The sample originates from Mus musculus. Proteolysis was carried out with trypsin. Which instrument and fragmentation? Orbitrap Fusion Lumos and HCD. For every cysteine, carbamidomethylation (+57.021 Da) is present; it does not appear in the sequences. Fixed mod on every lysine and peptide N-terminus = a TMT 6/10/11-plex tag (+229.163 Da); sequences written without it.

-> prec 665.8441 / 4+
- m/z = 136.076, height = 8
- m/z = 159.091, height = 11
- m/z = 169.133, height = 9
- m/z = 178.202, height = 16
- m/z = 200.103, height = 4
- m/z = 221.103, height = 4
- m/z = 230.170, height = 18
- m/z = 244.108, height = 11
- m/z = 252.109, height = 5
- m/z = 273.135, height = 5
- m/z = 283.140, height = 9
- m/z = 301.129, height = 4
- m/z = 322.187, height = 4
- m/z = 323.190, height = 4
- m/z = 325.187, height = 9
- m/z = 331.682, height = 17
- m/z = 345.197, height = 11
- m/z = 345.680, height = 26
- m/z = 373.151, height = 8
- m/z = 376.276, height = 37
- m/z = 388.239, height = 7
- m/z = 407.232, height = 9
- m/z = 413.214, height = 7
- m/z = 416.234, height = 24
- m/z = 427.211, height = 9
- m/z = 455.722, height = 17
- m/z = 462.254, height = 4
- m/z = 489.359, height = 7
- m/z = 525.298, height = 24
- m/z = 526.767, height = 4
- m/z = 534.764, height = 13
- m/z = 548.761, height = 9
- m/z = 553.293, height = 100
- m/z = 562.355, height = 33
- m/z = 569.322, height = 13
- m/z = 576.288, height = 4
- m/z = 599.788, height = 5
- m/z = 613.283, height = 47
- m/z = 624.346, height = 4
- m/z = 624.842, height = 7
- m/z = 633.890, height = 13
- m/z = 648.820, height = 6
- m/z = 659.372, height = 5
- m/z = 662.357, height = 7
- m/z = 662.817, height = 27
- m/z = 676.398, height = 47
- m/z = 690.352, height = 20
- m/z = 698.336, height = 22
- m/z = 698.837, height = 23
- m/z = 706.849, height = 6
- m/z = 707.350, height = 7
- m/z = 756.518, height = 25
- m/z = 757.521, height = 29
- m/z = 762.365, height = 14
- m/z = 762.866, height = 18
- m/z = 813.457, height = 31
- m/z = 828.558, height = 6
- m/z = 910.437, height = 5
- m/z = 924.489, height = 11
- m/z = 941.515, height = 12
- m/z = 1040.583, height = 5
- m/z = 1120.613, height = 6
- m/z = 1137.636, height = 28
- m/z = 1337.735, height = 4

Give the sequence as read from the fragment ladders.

The precursor appears at m/z 665.8441 with charge 4+; its neutral mass is 2659.347 Da.

y ladder, read from the C-terminal end, beginning with water plus a proton (19.018):
y1 376.276: +357.258 = K(+229.16)
y2 562.355: +186.079 = W
y3 676.398: +114.043 = N
y4 813.457: +137.059 = H
y5 941.515: +128.058 = Q
y6 1040.583: +99.068 = V
y7 1137.636: +97.053 = P
Subtract the last y ion from the whole peptide (MH+): 1522.72 = unidentified residues

b fragments, read from the N-terminus, starting with one proton (1.007):
b1 345.197: +344.190 = D with the terminal +229.16
b2 416.234: +71.037 = A
b3 553.293: +137.059 = H
b4 690.352: +137.059 = H
b6 910.437: +220.085 = perhaps G + Y (order unknown)

b 910.437 plus y 1137.636 differs from the neutral mass plus two protons by 613.29 = unidentified residues

The steps fix DAHH[220.085][613.29]PVQHNWK, where a mass stands for residues that they leave open.

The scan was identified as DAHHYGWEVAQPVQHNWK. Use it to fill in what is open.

YG accounts for the 220.085 gap (calc. 220.085).
WEVAQ accounts for the 613.29 gap (calc. 613.286).
The peptide's calculated mass is 2659.345 Da.

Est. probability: 0.99
Identified fragments: 136.076 is immonium Y | 159.091 is immonium W | 200.103 is AQ internal | 230.170 is cleaved tag | 244.108 is GW internal | 252.109 is HN internal | 273.135 is HY-28 internal | 301.129 is HY internal | 325.187 is QPV internal | 345.197 is b(1) | 345.680 is b(4)(2+) | 373.151 is GWE internal | 376.276 is y(1) | 388.239 is a(2) | 407.232 is y(4)(2+) | 416.234 is b(2) | 427.211 is b(5)(2+) | 455.722 is b(6)(2+) | 525.298 is a(3) | 548.761 is b(7)(2+) | 553.293 is b(3) | 562.355 is y(2) | 569.322 is y(7)(2+) | 576.288 is PVQHN internal | 613.283 is b(8)(2+) | 624.842 is y(8)-17(2+) | 659.372 is y(3)-17 | 662.357 is a(4) | 662.817 is b(9)(2+) | 676.398 is y(3) | 690.352 is b(4) | 698.336 is b(10)(2+) | 698.837 is b(10)(2+) 13C | 762.365 is b(11)(2+) | 762.866 is b(11)(2+) 13C | 813.457 is y(4) | 910.437 is b(6) | 924.489 is y(5)-17 | 941.515 is y(5) | 1040.583 is y(6) | 1120.613 is y(7)-17 | 1137.636 is y(7)